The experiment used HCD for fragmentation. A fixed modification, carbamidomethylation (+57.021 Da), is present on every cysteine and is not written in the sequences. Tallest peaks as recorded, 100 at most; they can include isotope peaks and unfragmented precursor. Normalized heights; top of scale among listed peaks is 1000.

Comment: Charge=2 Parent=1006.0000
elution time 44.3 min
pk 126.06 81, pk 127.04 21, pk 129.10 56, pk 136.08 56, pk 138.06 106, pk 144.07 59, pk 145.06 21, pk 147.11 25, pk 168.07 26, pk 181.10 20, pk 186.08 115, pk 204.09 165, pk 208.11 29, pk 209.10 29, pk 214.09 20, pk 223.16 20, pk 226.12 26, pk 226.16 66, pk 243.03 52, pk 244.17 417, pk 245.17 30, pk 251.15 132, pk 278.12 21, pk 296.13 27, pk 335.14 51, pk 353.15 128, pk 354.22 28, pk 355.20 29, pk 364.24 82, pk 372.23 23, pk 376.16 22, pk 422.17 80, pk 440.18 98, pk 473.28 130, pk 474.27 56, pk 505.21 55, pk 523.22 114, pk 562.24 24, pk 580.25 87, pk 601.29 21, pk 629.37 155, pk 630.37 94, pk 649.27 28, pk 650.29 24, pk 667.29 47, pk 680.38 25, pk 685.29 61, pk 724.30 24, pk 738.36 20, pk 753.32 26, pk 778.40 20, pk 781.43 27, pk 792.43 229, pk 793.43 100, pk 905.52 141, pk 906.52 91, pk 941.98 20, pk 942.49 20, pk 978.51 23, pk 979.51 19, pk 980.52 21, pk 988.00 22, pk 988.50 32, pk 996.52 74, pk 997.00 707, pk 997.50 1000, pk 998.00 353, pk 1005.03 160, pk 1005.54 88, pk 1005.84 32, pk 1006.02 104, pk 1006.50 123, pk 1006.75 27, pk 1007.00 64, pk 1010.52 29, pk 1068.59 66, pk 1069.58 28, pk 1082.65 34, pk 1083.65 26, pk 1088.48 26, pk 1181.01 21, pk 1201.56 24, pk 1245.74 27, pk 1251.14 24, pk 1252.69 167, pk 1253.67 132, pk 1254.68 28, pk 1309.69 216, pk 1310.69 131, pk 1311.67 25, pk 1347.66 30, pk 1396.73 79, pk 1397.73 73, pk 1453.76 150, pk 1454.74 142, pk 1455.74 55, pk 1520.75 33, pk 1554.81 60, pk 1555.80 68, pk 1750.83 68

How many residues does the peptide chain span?
20 residues.

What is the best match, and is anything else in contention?
* QPSGSTGSGPSYLYGVTQPK, probability 0.99

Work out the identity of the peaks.
* 147.11 = y1
* 244.17 = y2
* 372.23 = y3
* 473.28 = y4
* 629.37 = y6
* 792.43 = y7
* 905.52 = y8
* 1068.59 = y9
* 1309.69 = y12
* 1396.73 = y13
* 1453.76 = y14
* 1554.81 = y15
* 941.98 = y19(2+)
* 226.12 = b2
* 129.10 = y1-18
* 226.16 = y2-18
* 354.22 = y3-18
* 355.20 = y3-17
* 208.11 = b2-18
* 209.10 = b2-17
* 296.13 = b3-17
* 353.15 = b4-17
* 440.18 = b5-17
* 685.29 = b8-17
* 1088.48 = b12-18
* 1201.56 = b13-18
* 997.00 = p-18(2+)
* 997.50 = p-17(2+)
* 136.08 = imm Y
* 245.17 = y2 13C
* 630.37 = y6 13C
* 793.43 = y7 13C
* 906.52 = y8 13C
* 998.00 = p-17(2+) 13C
* 1310.69 = y12 13C
* 1397.73 = y13 13C
* 1555.80 = y15 13C

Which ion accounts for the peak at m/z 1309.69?
The ion at m/z 1309.69 is y12, corresponding to the last 12 residues (GPSYLYGVTQPK), charge 1+.